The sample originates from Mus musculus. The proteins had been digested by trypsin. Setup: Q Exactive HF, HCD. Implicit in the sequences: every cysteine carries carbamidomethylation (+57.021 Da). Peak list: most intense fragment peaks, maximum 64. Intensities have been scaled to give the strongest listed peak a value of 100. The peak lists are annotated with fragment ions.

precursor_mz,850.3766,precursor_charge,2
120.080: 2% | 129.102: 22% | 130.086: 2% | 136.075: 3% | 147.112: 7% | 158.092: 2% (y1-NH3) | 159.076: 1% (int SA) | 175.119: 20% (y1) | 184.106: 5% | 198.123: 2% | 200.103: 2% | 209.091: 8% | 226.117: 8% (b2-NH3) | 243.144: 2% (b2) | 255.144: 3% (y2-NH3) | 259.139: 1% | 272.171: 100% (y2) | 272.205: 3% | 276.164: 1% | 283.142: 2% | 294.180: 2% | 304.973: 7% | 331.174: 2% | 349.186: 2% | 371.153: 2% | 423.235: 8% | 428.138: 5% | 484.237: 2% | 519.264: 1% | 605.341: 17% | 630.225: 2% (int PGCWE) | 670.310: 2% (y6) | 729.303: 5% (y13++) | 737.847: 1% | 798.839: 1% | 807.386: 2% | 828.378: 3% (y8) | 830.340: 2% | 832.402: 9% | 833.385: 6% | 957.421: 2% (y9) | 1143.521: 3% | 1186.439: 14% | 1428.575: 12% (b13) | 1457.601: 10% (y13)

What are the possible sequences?
NKPGCWESAGPEDPR, 0.99